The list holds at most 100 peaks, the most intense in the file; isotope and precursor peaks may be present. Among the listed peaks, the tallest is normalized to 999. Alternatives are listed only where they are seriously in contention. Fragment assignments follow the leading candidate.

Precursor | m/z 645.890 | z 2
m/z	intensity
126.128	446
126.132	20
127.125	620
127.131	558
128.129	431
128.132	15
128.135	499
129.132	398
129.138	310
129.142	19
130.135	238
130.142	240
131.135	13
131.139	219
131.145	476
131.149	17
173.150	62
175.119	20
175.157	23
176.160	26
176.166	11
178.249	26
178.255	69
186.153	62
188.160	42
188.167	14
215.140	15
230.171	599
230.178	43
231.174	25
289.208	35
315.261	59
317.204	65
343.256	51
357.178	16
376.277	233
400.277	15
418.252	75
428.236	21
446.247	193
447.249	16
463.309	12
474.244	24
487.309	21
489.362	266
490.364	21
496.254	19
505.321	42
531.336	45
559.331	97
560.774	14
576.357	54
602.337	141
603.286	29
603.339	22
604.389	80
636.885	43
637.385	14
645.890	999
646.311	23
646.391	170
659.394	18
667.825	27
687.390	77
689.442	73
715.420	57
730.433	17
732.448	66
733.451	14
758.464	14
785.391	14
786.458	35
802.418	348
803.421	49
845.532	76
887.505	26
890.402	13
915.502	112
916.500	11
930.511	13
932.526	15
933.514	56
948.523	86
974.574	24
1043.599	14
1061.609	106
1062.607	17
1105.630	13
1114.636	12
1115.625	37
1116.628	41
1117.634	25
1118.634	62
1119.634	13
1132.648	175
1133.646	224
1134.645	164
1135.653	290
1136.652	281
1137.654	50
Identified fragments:
| m/z | ion |
|---|---|
| 376.277 | y1 |
| 489.362 | y2 |
| 604.389 | y3 |
| 732.448 | y4 |
| 845.532 | y5 |
| 974.574 | y6 |
| 317.204 | b1 |
| 446.247 | b2 |
| 559.331 | b3 |
| 687.390 | b4 |
| 802.418 | b5 |
| 915.502 | b6 |
| 715.420 | y4-NH3 |
| 428.236 | b2-H2O |
| 785.391 | b5-NH3 |
| 289.208 | a1 |
| 418.252 | a2 |
| 531.336 | a3 |
| 659.394 | a4 |
| 887.505 | a6 |
| 636.885 | prec-H2O++ |
| 645.890 | prec++ |
| 357.178 | internal LQD |
| 230.171 | tag ion |
| 126.128 | reporter |
| 126.132 | reporter |
| 127.125 | reporter |
| 127.131 | reporter |
| 128.129 | reporter |
| 128.132 | reporter |
| 128.135 | reporter |
| 129.132 | reporter |
| 129.138 | reporter |
| 129.142 | reporter |
| 130.135 | reporter |
| 130.142 | reporter |
| 131.135 | reporter |
| 131.139 | reporter |
| 131.145 | reporter |
| 131.149 | reporter |
| 231.174 | tag ion iso1 |
| 447.249 | b2 iso1 |
| 490.364 | y2 iso1 |
| 637.385 | prec-H2O++ iso1 |
| 646.391 | prec++ iso1 |
| 733.451 | y4 iso1 |
| 803.421 | b5 iso1 |
| 916.500 | b6 iso1 |
Possible peptides:
* (+229.16)-SELQDLK(+229.16)	0.98
Modifications: a TMT 6/10/11-plex tag on the N-terminus and a TMT 6/10/11-plex tag on K7; Formula: C51[13C]8H101N11[15N]2O18; Monoisotopic mass: 1289.7597 Da; Matched intensity: 75%; Backbone bonds with an ion: 6 of 6; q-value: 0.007; Protein match: Cobalt transport protein CbiM (cbiM, B8FVB9); Location: 234-240; Order taken from the database: none

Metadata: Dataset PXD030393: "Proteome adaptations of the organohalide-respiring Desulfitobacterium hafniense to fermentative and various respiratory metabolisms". The biological source of the sample is Desulfitobacterium hafniense DCB-2. Experimental condition: strain: DCB-2; material: cells; extract: OFF-Gel peptide fraction; fraction: 02. Proteolysis: trypsin. Fragmentation by HCD; spectra measured on Orbitrap Fusion Lumos.